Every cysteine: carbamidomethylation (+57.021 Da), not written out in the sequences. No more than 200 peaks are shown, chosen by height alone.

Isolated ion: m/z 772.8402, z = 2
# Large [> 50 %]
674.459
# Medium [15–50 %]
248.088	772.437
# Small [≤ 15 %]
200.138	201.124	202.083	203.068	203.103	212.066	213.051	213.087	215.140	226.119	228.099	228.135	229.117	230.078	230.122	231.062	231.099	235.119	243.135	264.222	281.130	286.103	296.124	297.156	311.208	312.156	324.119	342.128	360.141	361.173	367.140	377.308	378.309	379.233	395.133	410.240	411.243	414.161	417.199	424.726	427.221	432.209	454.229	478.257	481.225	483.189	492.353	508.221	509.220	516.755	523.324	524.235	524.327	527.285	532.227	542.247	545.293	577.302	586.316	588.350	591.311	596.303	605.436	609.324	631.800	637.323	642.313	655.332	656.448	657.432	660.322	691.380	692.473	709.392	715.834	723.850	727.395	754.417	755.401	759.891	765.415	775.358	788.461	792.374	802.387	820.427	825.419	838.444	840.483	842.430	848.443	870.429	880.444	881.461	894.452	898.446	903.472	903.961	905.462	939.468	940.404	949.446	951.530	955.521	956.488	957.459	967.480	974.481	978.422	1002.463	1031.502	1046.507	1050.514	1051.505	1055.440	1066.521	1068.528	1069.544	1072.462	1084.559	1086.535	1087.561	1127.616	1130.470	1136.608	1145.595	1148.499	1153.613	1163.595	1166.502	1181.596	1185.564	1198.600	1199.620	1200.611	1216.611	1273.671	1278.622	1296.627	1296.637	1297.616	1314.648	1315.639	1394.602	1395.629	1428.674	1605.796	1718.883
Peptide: ETEIS[+79.9663]LKDSTLDN
Match confidence: 99%
Modified residues: phosphorylation on S5; Formula: C60H102N15O30P; Intensity explained: 25%; From protein: PC4 and SFRS1-interacting protein (PSIP1, O75475); Position in protein: 518-530; Species: Homo sapiens; Observed mass: 1543.666 Da; Residues the ladder does not order: E1-T2, K7-T10, D12-N13
Ion assignments:
- y2, 248.088
- b3-18, 342.128
- y2-17, 231.062
- y9-98, 974.481
- b2-18, 213.087
- y10-98, 1087.561
- y7, 792.374
- y2-18, 230.078
- b3, 360.141
- a2, 203.103
- b6-98, 655.332
- b2, 231.099
- b12-98, 1314.648
- y9, 1072.462
- y8, 905.462
- b11-98, 1199.620
- y11-98, 1216.611
- b10-98, 1086.535
- y3, 361.173
- b12-18, 1394.602
- b5-98, 542.247
- internal DSTL, 417.199
- b8-18, 978.422
- y7-17, 775.358
- y9-17, 1055.440
- y5-17, 532.227
- b10-18, 1166.502
- precursor-98^2+, 723.850
- internal KDST, 432.209

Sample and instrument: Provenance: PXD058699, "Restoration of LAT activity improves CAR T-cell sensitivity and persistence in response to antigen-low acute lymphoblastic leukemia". Organism: Homo sapiens. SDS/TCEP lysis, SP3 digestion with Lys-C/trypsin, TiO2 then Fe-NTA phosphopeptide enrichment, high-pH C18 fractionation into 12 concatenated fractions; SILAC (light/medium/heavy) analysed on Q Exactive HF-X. The enzyme used for digestion was trypsin. The spectra were recorded on Q Exactive HF-X. Processing: isotope clusters collapsed and converted to charge 1; other peaks left as measured.